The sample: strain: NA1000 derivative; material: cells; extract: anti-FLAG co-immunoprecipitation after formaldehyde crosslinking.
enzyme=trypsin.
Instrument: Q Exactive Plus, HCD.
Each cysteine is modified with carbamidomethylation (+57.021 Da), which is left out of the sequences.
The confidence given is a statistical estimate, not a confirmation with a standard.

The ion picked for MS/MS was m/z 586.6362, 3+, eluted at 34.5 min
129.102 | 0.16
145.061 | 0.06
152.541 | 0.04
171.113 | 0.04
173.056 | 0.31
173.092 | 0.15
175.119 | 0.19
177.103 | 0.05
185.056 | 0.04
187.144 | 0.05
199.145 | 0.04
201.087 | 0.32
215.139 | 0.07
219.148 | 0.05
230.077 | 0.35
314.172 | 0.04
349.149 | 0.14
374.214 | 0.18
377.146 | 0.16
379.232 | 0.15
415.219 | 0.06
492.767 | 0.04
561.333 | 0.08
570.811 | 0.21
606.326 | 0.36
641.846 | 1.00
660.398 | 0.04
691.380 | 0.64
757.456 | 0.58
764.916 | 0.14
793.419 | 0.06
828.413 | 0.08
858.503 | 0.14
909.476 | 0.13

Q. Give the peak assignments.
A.
175.119 → y_1 +R
374.214 → y_3 +QA
828.413 → y_7
492.767 → y_8(2+) +R
570.811 → y_10(2+) +GV
606.326 → y_11(2+) +A
641.846 → y_12(2+) +A
691.380 → y_13(2+) +V
764.916 → y_14(2+) +F
793.419 → y_15(2+) +G
173.056 → b_2 +DG
230.077 → b_3 +G
377.146 → b_4 +F
145.061 → a_2
349.149 → a_4
171.113 → internal-VA

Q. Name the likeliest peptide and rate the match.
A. DGGFVAAGVRPELDQAR
Reliability: firm, 99%

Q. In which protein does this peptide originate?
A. DNA mismatch repair protein MutS (mutS, Q9AC54), residues 451 to 467.

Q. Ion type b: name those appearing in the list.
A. b2, b3 and b4.

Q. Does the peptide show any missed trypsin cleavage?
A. Zero missed sites.

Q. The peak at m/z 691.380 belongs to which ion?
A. The peak at m/z 691.380 belongs to y_13(2+), i.e. the last 13 residues (VAAGVRPELDQAR), charge 2+.